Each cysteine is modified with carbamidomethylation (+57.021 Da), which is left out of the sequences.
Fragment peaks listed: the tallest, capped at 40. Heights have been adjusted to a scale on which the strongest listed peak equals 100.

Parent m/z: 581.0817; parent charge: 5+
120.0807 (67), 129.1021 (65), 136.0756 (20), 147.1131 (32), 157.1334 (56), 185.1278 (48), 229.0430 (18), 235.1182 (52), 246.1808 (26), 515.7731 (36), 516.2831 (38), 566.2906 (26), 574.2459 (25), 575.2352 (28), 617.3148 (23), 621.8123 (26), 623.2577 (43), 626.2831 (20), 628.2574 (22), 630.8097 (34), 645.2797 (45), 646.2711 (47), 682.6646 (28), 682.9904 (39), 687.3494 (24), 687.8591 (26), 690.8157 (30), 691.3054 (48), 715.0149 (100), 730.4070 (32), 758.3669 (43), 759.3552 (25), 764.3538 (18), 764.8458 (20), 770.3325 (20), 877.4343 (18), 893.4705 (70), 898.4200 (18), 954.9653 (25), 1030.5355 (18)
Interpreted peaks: y1 147.1131, y2 246.1808, y5 617.3148, y6 730.4070, y7 893.4705, y8 1030.5355, y8^2+ 515.7731, y9^2+ 566.2906, y10^2+ 630.8097, y11^2+ 687.3494, y14^2+ 898.4200, y15^2+ 954.9653, y16^3+ 682.6646, y17^3+ 715.0149, b2 185.1278, b7 758.3669, b12^2+ 690.8157, b13^2+ 764.3538, y1-18 129.1021, y10-18^2+ 621.8123, a2 157.1334, int. PH 235.1182, int. PHLCD 623.2577, int. PHLCDF 770.3325, immonium F 120.0807, immonium Y 136.0756
ID: LATDKNDPHLCDFIETHYLNEQVK at M+1 65%; alternatively LATDKN(deam)DPHLCDFIETHYLNEQVK 20%
Taxon: Homo sapiens | Neutral mass: 2900.372 Da (M+1 peak)

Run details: The origin of the sample is Homo sapiens. The sample: material: frontal cortex; clinical group: Alzheimer's disease. Peptides were generated by digestion with trypsin. MS2 spectra: HCD, acquired on Orbitrap Eclipse.